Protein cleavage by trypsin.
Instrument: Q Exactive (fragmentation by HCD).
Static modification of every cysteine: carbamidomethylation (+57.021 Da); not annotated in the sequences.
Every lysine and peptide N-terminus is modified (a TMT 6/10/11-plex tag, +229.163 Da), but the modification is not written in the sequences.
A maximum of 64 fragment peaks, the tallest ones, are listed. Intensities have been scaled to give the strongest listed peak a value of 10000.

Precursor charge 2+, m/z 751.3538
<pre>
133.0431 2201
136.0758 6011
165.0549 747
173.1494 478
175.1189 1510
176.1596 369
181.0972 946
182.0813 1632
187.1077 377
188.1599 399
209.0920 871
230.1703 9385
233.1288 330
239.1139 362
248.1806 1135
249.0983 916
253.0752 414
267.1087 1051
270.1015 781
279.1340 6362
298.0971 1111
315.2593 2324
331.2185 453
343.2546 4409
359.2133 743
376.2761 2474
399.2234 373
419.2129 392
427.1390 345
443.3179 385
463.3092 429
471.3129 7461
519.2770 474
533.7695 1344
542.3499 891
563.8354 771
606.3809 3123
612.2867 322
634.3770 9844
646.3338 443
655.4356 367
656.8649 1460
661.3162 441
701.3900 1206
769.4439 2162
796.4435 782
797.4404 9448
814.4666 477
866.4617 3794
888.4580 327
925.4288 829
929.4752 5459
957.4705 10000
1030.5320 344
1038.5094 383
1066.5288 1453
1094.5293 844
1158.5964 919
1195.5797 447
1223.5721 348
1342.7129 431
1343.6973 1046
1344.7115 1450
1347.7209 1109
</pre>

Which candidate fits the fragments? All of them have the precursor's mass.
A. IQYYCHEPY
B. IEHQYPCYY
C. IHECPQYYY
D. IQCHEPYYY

IQYYCHEPY, candidate A.

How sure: almost certain
Peak annotations: 957.4705 -> b5+ | 634.3770 -> b3+ | 797.4404 -> b4+ | 230.1703 -> tag ion | 471.3129 -> b2+ | 279.1340 -> y2+ | 136.0758 -> imm. Y | 929.4752 -> a5+ | 343.2546 -> b1+ | 606.3809 -> a3+ | 315.2593 -> a1+ | 133.0431 -> imm. C(cam) | 769.4439 -> a4+ | 182.0813 -> y1+ | 1066.5288 -> a6+ | 298.0971 -> int(CH) | 267.1087 -> int(HE) | 249.0983 -> int(HE-H2O) | 1094.5293 -> b6+ | 270.1015 -> int(CH-CO) | 1195.5797 -> a7+ | 443.3179 -> a2+ | 239.1139 -> int(HE-CO) | 1223.5721 -> b7+ | 427.1390 -> int(CHE) | 612.2867 -> b7++